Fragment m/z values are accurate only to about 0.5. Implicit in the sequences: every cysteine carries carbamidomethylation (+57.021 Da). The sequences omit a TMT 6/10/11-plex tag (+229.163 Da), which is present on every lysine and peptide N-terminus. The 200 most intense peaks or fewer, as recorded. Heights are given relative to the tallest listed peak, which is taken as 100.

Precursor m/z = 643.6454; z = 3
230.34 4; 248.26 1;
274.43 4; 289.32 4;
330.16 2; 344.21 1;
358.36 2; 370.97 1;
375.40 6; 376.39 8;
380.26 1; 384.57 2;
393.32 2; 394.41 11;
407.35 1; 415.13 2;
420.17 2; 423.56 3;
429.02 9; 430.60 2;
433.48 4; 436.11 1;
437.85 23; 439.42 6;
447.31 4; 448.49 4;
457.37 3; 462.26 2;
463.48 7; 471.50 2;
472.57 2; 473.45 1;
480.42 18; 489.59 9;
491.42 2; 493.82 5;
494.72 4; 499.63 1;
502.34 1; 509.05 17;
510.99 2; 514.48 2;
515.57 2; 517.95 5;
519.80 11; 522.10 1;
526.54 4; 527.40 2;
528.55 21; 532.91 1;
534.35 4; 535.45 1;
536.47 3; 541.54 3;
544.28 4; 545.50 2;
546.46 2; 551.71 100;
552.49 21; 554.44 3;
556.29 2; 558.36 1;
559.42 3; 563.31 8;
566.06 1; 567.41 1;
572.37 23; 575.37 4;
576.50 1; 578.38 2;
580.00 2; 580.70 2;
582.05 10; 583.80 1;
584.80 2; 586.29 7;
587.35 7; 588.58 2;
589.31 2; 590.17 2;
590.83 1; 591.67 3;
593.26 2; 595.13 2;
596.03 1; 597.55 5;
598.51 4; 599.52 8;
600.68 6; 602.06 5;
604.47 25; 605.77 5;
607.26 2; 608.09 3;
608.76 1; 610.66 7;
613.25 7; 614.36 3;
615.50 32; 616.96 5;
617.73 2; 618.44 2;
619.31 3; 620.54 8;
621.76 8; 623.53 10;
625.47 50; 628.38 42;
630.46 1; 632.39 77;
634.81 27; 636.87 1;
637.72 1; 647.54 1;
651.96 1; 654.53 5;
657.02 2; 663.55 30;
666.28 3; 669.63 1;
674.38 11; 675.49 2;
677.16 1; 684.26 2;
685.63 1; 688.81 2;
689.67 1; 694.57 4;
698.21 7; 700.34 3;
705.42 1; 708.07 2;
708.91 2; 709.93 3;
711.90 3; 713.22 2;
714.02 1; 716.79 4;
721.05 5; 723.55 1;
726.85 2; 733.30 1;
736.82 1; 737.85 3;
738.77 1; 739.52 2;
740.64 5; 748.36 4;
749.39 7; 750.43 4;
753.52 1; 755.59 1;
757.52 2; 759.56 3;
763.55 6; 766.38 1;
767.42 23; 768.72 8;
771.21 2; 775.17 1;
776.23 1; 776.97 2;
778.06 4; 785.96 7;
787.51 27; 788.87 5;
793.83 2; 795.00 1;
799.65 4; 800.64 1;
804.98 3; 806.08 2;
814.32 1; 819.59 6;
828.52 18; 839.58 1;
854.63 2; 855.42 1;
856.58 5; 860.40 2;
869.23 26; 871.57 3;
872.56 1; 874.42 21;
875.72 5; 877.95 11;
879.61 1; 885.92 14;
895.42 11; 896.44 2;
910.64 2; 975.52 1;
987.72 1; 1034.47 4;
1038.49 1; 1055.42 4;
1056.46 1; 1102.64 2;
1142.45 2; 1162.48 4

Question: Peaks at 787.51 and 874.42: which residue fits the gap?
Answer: gap=86.91; residue=serine (S); residue mass=87.03

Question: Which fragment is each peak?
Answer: y5 604.47; y6 767.42; y7 895.42; y8 1055.42; y8++ 528.55; y10++ 628.38; b3 559.42; b4 674.38; b5 787.51; b5++ 394.41; b6 874.42; b6++ 437.85; b7 1034.47; b8++ 582.05; b9++ 663.55; b12++ 828.52; b13++ 877.95; y5-H2O 586.29; y6-H2O 749.39; b7-H2O++ 509.05; b4 isotope 675.49; y7 isotope 896.44; y8 isotope 1056.46

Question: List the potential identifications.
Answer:
1. SLEDLSCQYDNTVR, probability 99%

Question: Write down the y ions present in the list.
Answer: y5, y6, y7, y8 and y10.

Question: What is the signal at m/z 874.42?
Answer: The signal at m/z 874.42 is annotated b6: the first 6 residues (SLEDLS), charge 1+.

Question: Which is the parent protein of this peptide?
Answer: DNA-directed RNA polymerase III subunit RPC1 (RPO31, P04051), residues 892 to 905.

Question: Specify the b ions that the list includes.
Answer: b3, b4, b5, b6, b7, b8, b9, b12 and b13.